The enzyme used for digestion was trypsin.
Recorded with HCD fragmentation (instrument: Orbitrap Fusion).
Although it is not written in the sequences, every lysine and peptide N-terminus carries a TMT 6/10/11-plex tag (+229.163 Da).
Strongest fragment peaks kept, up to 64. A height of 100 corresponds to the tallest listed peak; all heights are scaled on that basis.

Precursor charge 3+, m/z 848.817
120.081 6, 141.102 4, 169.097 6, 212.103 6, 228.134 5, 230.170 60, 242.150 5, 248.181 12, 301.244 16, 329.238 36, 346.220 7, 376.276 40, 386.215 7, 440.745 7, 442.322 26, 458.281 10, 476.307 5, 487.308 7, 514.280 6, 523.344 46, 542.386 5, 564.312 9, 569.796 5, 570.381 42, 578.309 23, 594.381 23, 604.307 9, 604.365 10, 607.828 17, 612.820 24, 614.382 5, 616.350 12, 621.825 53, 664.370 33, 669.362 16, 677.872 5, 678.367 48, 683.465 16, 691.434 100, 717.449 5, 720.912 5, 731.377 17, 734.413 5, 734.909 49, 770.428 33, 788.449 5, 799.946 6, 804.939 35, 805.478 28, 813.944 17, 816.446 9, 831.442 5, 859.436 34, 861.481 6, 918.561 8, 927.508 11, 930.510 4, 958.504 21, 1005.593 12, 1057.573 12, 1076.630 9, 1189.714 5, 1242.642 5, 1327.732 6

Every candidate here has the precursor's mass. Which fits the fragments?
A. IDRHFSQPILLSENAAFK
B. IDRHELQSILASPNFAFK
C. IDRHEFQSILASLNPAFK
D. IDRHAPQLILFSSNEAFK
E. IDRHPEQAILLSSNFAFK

C, IDRHEFQSILASLNPAFK. Number of matched b and y ions: 5 for A, 6 for B, 22 for C, 5 for D and 5 for E.

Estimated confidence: confident
Fragment matches: 691.434 y(4)+ | 230.170 tag ion | 621.825 b(8)++ | 734.909 b(10)++ | 678.367 b(9)++ | 523.344 y(2)+ | 376.276 y(1)+ | 804.939 b(12)-H2O++ | 770.428 b(11)++ | 805.478 y(5)+ | 612.820 b(8)-H2O++ | 594.381 y(3)+ | 578.309 b(7)++ | 813.944 b(12)++ | 669.362 b(9)-H2O++ | 1005.593 y(7)+ | 927.508 b(14)++ | 458.281 b(2)+ | 1076.630 y(8)+ | 918.561 y(6)+ | 346.220 y(4)++ | 440.745 b(5)++ | 212.103 internal-NP | 514.280 b(6)++ | 169.097 internal-PA | 120.081 F immonium | 861.481 b(13)-H2O++ | 569.796 b(7)-NH3++ | 1189.714 y(9)+ | 788.449 y(5)-NH3+ | 228.134 internal-LN | 734.413 b(4)-NH3+ | 1242.642 b(8)+ | 614.382 b(3)+ | 141.102 internal-PA-CO